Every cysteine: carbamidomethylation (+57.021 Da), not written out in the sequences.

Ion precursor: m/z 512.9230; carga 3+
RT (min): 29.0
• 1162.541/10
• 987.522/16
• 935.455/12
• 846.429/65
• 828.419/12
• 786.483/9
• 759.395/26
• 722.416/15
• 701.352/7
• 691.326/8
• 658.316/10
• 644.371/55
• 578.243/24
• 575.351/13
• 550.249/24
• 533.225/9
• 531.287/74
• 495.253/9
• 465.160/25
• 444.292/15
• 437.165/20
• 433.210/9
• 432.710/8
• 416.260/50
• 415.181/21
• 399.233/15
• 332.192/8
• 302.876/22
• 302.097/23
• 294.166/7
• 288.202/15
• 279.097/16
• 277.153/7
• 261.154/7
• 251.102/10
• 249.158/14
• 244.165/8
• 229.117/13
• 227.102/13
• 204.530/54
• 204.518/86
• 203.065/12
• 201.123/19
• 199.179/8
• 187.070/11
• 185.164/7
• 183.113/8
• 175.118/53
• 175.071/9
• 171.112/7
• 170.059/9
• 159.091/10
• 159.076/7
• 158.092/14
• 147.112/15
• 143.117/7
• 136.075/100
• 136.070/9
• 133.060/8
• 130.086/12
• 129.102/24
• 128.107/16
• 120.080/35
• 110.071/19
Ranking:
* IGEDYISDLDQLR (99%)
Mods: none
Molecular formula: C66H105N17O25
Error: +0.3 ppm
Matched intensity: 58%
Bonds covered: 10 of 12
Source protein: Glycogen phosphorylase, muscle form (Pygm, Q9WUB3)
Protein positions: 508-520
Organism: Mus musculus
Fragment ions: 136.075 -> imm Y, 531.287 -> y4+, 846.429 -> y7+, 644.371 -> y5+, 175.118 -> y1+, 416.260 -> y3+, 759.395 -> y6+, 465.160 -> GEDY internal, 550.249 -> a5+, 578.243 -> b5+, 302.097 -> GED internal, 415.181 -> b4+, 201.123 -> IS internal, 279.097 -> DY internal, 399.233 -> y3-NH3+, 288.202 -> y2+, 158.092 -> y1-NH3+, 249.158 -> YI-CO internal, 229.117 -> DL internal, 203.065 -> SD internal, 828.419 -> y7-H2O+, 187.070 -> GE internal, 251.102 -> DY-CO internal, 175.071 -> SD-CO internal, 183.113 -> IS-H2O internal, 691.326 -> b6+, 159.076 -> GE-CO internal, 277.153 -> YI internal, 171.112 -> b2+, 143.117 -> a2+
Likely co-fragmented peptide: RHPYFYAPELLYYANK, 4+, precursor 512.01. Ions: 147.112 -> y1+, 261.154 -> y2+, 294.166 -> b2+, 332.192 -> y3+, 495.253 -> y4+, 658.316 -> y5+, 701.352 -> b5+, 935.455 -> b7+

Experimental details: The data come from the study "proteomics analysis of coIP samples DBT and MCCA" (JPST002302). Sampled organism(s): Mus musculus. Conditions of this sample: genotype: wild type; treatment: anti-MCCA antibody pull-down. The digestion used trypsin. Recorded with HCD fragmentation (instrument: Q Exactive).